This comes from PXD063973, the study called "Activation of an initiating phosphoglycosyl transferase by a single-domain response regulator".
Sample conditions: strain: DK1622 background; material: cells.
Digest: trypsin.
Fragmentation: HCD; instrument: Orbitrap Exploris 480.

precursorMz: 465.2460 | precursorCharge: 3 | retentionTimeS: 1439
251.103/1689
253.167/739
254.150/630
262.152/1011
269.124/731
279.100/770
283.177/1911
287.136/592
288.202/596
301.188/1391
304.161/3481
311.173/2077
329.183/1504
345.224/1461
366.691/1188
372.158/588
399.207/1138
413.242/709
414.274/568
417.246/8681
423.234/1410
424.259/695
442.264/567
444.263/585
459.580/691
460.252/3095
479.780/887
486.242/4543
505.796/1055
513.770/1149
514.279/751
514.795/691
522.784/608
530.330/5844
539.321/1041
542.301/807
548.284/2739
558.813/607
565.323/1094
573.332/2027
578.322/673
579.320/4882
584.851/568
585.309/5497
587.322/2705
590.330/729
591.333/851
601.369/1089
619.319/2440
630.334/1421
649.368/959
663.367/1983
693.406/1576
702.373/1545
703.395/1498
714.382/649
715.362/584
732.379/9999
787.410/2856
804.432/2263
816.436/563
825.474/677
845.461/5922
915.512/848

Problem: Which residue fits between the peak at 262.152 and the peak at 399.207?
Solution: Difference 137.055, in line with histidine (H) (residue mass 137.059).

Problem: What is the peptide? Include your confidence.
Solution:
#1 GYGGTLLFVSHSR - near certain

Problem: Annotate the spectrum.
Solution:
  732.379 y6
  845.461 y7
  585.309 y5
  486.242 y4
  587.322 y11++
  329.183 int GGTL
  423.234 y7++
  366.691 y6++
  399.207 y3
  262.152 y2
  479.780 y8++
  578.322 y11-H2O++
  558.813 y10++
Probable co-eluting peptide: IRYDAPAKLEPALLER/4 at m/z 464.52, with y2 304.161, y3 417.246, y4 530.330, b4 548.284, y5 601.369, b5 619.319, b7 787.410